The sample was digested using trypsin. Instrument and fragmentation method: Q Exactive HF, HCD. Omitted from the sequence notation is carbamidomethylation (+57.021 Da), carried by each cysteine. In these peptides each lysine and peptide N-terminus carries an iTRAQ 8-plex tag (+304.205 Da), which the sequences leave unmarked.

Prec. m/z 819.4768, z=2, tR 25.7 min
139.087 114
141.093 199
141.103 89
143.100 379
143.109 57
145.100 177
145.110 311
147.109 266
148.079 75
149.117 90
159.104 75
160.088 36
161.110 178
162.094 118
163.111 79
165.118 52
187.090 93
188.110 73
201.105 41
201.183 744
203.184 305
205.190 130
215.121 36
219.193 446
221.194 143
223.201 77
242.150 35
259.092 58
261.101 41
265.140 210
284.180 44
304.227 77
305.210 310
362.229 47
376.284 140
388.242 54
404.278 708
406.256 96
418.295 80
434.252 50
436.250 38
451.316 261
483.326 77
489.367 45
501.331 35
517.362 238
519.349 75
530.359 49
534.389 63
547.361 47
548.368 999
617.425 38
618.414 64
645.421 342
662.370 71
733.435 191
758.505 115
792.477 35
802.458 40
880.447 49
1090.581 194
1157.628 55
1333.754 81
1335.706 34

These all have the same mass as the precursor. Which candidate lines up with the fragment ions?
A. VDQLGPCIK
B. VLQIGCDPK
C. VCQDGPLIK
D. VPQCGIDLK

B

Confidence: very high, 99%
Peak labels: 451.316 [y1] | 548.368 [y2] | 880.447 [y5] | 404.278 [b1] | 517.362 [b2] | 645.421 [b3] | 758.505 [b4] | 1090.581 [b7] | 530.359 [y2-H2O] | 376.284 [a1] | 489.367 [a2] | 617.425 [a3] | 305.210 [intact tag]